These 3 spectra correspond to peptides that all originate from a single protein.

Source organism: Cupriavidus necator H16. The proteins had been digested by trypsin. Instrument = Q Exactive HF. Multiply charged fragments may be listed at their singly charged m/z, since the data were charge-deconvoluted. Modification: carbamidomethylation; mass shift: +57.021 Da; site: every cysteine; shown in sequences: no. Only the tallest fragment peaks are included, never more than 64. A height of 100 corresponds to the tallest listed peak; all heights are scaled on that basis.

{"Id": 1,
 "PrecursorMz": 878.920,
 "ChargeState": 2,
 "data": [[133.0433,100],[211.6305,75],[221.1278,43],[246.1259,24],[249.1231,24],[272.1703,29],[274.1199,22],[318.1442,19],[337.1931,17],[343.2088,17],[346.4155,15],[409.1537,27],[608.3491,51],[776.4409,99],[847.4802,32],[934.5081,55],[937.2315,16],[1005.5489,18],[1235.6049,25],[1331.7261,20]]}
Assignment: TFCLDDASAPAPPAAPR
Match confidence: very high
Ions assigned:
m/z 133.0433: imm(C(cam))
m/z 221.1278: a2
m/z 246.1259: int CL-CO
m/z 249.1231: b2
m/z 272.1703: y2
m/z 274.1199: int CL
m/z 343.2088: y3
m/z 409.1537: b3
m/z 608.3491: y6
m/z 776.4409: y8
m/z 847.4802: y9
m/z 934.5081: y10
m/z 1005.5489: y11
m/z 1235.6049: y13

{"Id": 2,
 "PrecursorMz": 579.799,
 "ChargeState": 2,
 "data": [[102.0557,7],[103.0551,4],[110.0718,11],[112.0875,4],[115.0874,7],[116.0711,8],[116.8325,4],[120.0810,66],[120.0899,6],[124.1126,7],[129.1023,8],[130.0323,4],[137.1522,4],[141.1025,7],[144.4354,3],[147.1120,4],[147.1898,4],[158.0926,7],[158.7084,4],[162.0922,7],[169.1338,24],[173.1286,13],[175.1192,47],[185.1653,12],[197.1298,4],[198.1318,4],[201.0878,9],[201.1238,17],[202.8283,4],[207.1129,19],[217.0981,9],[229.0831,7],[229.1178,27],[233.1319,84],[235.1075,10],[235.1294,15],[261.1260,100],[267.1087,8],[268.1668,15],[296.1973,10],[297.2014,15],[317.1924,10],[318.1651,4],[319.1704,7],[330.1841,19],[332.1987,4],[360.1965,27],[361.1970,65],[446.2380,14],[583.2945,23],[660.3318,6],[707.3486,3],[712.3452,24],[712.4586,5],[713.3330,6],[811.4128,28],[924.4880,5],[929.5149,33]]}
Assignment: FSLVEHEAAR
Match confidence: very high
Ions assigned:
m/z 102.0557: imm(E)
m/z 110.0718: imm(H)
m/z 112.0875: imm(R-NH3)
m/z 120.0810: imm(F)
m/z 158.0926: y1-NH3
m/z 175.1192: y1
m/z 207.1129: a2
m/z 217.0981: b2-H2O
m/z 235.1075: b2
m/z 317.1924: y3
m/z 330.1841: b3-H2O
m/z 446.2380: y4
m/z 583.2945: y5
m/z 712.3452: y6
m/z 811.4128: y7
m/z 924.4880: y8

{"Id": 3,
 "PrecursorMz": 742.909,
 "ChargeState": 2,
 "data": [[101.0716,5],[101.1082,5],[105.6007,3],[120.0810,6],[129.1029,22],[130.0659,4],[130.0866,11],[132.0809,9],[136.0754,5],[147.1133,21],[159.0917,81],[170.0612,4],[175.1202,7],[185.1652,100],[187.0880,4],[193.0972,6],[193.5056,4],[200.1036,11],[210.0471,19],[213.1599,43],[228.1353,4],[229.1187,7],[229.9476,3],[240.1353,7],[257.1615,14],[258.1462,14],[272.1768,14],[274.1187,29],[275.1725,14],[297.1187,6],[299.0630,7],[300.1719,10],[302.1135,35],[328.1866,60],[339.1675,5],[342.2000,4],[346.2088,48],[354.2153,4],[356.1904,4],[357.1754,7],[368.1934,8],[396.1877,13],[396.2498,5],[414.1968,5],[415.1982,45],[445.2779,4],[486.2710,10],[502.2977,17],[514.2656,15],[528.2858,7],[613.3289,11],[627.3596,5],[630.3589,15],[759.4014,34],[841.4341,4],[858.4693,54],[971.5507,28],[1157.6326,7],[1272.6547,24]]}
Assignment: VLDWLVEQGVAQK
Match confidence: very high
Ions assigned:
m/z 101.0716: imm(Q)
m/z 101.1082: imm(K)
m/z 129.1029: y1-H2O
m/z 130.0866: y1-NH3
m/z 147.1133: y1
m/z 159.0917: imm(W)
m/z 185.1652: a2
m/z 200.1036: int AQ
m/z 213.1599: b2
m/z 228.1353: int GVA
m/z 229.1187: int LD
m/z 257.1615: y2-H2O
m/z 258.1462: y2-NH3
m/z 272.1768: int WL-CO
m/z 274.1187: int DW-CO
m/z 275.1725: y2
m/z 300.1719: int WL
m/z 302.1135: int DW
m/z 328.1866: b3
m/z 339.1675: int VEQ-H2O
m/z 342.2000: int LVE
m/z 346.2088: y3
m/z 356.1904: int QGVA
m/z 357.1754: int VEQ
m/z 414.1968: int VEQG
m/z 415.1982: int LDW
m/z 445.2779: y4
m/z 486.2710: a4
m/z 502.2977: y5
m/z 514.2656: b4
m/z 528.2858: int LDWL
m/z 613.3289: y6-NH3
m/z 627.3596: b5
m/z 630.3589: y6
m/z 759.4014: y7
m/z 841.4341: y8-NH3
m/z 858.4693: y8
m/z 971.5507: y9
m/z 1157.6326: y10
m/z 1272.6547: y11

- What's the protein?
  Transcriptional regulator, Fur-family (H16_A0196, Q0KF73).

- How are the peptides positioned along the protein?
  VLDWLVEQGVAQK (79-91), FSLVEHEAAR (101-110), TFCLDDASAPAPPAAPR (128-144).

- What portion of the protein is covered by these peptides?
  Residues covered: 40; residues in the protein: 178; coverage: 22%.